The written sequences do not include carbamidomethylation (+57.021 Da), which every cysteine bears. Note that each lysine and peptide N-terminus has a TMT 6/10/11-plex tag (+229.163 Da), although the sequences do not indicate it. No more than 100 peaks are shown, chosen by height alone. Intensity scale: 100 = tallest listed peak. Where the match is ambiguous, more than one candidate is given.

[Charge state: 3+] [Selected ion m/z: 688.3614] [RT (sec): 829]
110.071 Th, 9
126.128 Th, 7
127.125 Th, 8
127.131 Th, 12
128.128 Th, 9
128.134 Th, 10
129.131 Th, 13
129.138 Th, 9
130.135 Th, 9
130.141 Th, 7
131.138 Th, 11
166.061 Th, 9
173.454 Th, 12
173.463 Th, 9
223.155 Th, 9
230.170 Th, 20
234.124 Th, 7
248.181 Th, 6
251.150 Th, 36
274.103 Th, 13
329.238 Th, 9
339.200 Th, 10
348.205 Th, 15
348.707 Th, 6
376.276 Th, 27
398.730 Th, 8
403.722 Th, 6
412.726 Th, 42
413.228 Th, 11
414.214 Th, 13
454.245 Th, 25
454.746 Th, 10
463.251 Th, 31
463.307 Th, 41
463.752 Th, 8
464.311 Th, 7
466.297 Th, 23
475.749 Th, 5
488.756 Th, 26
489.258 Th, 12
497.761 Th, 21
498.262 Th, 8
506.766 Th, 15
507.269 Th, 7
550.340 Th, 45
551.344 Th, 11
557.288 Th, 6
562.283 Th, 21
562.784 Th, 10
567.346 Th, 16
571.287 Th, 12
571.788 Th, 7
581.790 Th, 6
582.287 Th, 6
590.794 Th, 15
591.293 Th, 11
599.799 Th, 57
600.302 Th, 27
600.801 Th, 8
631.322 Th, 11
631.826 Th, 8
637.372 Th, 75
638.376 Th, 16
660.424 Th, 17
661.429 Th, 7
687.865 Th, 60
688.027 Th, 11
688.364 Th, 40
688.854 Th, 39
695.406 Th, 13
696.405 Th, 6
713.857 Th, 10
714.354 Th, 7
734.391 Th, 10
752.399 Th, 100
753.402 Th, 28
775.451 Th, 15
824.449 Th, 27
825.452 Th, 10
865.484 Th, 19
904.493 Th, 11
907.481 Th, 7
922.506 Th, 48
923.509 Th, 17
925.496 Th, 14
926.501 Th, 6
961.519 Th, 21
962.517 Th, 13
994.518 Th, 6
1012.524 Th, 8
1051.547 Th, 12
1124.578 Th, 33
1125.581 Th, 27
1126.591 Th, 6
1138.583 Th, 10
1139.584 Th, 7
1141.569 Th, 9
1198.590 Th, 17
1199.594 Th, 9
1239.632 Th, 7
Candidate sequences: {"VHTQETSEGLDSSSK": "confident, 99%"}
PTMs: only the fixed ones; Molecular formula: C80[13C]8H145N21[15N]2O33; Monoisotopic mass: 2062.0584 Da; Explained intensity: 75%; Bonds covered: 14 of 14; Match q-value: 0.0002; Protein: Glutathione S-transferase C-terminal domain-containing protein (GSTCD, Q8NEC7); Position in protein: 221-235; Protein's organism: Homo sapiens
Ions assigned:
376.28: y1
463.31: y2
550.34: y3
637.37: y4
752.40: y5
865.48: y6
922.51: y7
1051.55: y8
1138.58: y9
1239.63: y10
329.24: b1
466.30: b2
567.35: b3
695.41: b4
348.21: b4(2+)
824.45: b5
412.73: b5(2+)
925.50: b6
463.25: b6(2+)
1012.52: b7
506.77: b7(2+)
1141.57: b8
571.29: b8(2+)
1198.59: b9
599.80: b9(2+)
713.86: b11(2+)
223.16: y2-18(2+)
734.39: y5-18
904.49: y7-18
339.20: b4-18(2+)
403.72: b5-18(2+)
907.48: b6-18
454.25: b6-18(2+)
994.52: b7-18
497.76: b7-18(2+)
562.28: b8-18(2+)
590.79: b9-18(2+)
688.36: prec(3+)
274.10: internal SEG
110.07: Imm-H
230.17: cleaved tag
126.13: reporter
127.13: reporter
127.13: reporter
128.13: reporter
128.13: reporter
129.13: reporter
129.14: reporter
130.14: reporter
130.14: reporter
131.14: reporter
348.71: b4(2+) M+1
413.23: b5(2+) M+1
454.75: b6-18(2+) M+1
463.75: b6(2+) M+1
464.31: y2 M+1
498.26: b7-18(2+) M+1
507.27: b7(2+) M+1
551.34: y3 M+1
562.78: b8-18(2+) M+1
571.79: b8(2+) M+1
591.29: b9-18(2+) M+1
600.30: b9(2+) M+1
600.80: b9(2+) M+2
638.38: y4 M+1
696.41: b4 M+1
714.35: b11(2+) M+1
753.40: y5 M+1
825.45: b5 M+1
923.51: y7 M+1
926.50: b6 M+1
1139.58: y9 M+1
1199.59: b9 M+1

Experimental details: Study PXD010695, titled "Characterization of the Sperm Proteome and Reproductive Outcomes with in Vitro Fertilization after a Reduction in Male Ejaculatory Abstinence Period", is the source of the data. Sample from Homo sapiens. Sperm proteins digested with trypsin; label-free LC-MS/MS proteomics and analysis of lysine modifications (trimethyl, butyryl, propionyl, malonyl). Sample conditions: material: sperm from semen; clinical group: normal. Digested with trypsin. Spectra from Orbitrap Fusion, fragmentation method HCD.